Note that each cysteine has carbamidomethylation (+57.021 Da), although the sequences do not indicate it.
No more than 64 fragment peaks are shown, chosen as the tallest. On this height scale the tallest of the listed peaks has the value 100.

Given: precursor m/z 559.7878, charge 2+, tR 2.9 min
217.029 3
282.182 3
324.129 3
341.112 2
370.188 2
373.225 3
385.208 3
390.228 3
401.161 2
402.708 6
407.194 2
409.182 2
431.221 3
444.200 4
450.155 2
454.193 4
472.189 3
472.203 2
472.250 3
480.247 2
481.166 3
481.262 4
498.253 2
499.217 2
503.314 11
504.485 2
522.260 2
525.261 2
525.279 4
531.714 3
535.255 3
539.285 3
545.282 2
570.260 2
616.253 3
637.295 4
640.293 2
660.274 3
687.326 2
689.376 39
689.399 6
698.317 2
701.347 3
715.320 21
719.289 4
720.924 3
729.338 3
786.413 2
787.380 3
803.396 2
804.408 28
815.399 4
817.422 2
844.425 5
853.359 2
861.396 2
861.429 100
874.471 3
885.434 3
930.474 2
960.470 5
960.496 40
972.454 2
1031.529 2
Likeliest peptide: SAVGDEGLKDK, probability 0.99
Mods: none; Elemental formula: C46H79N13O19; Calculated monoisotopic mass: 1117.5615 Da; Precursor mass error: -0.4 ppm; Measured neutral mass: 1117.561 Da
Assigned peaks:
217.029 3 ?
282.182 3 ?
324.129 3 ?
341.112 2 ?
370.188 2 ?
373.225 3 ?
385.208 3 ?
390.228 3 y3
401.161 2 ?
402.708 6 y7++
407.194 2 ?
409.182 2 ?
431.221 3 y8++
444.200 4 ?
450.155 2 ?
454.193 4 ?
472.189 3 ?
472.203 2 ?
472.250 3 ?
480.247 2 ?
481.166 3 ?
481.262 4 ?
498.253 2 ?
499.217 2 ?
503.314 11 y4
504.485 2 ?
522.260 2 ?
525.261 2 ?
525.279 4 ?
531.714 3 ?
535.255 3 ?
539.285 3 ?
545.282 2 ?
570.260 2 ?
616.253 3 b7
637.295 4 ?
640.293 2 ?
660.274 3 ?
687.326 2 ?
689.376 39 y6
689.399 6 ?
698.317 2 ?
701.347 3 a8
715.320 21 ?
719.289 4 ?
720.924 3 ?
729.338 3 b8
786.413 2 ?
787.380 3 y7-NH3
803.396 2 ?
804.408 28 y7
815.399 4 ?
817.422 2 ?
844.425 5 ?
853.359 2 ?
861.396 2 ?
861.429 100 y8
874.471 3 ?
885.434 3 ?
930.474 2 ?
960.470 5 ?
960.496 40 y9
972.454 2 b10
1031.529 2 y10

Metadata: The sample was sourced from Mus musculus. Sample details: material: sperm; genotype: wild type; extract: urea lysate, trypsin digest. The digesting enzyme was trypsin. Acquisition instrument: timsTOF Pro.